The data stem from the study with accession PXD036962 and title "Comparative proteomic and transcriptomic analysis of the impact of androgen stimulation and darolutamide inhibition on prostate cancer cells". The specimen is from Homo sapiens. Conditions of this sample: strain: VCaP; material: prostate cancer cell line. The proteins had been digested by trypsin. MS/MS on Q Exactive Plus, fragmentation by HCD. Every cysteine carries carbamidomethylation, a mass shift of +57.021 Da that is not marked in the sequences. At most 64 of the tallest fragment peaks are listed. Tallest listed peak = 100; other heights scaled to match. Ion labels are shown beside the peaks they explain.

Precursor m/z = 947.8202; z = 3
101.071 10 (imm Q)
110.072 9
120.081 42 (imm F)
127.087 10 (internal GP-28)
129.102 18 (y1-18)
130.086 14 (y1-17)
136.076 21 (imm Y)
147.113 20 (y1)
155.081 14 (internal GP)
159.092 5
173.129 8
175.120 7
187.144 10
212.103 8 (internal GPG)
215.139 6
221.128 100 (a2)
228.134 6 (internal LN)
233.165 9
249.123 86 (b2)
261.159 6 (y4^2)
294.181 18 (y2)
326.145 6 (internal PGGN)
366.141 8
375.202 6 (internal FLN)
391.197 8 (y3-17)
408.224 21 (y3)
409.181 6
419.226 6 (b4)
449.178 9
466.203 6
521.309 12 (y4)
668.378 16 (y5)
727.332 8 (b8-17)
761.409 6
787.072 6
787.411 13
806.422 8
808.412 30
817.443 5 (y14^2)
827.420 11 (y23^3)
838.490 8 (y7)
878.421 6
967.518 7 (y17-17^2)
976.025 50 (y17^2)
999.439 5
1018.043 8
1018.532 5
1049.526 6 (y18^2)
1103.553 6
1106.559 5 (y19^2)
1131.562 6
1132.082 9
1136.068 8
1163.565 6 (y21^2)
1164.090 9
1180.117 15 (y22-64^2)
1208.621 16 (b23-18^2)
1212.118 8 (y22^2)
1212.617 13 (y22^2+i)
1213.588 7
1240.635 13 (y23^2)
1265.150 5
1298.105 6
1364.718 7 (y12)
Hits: {"TFIGPGGNM(+15.99)PGYLRPETAQGIFLNFK": 0.99}
Mods: oxidation on M9; Mass error: +2.4 ppm; Stretches of unproven order: T1-F2, P10-Y12, L13-R14, P15-Q19, G20-I21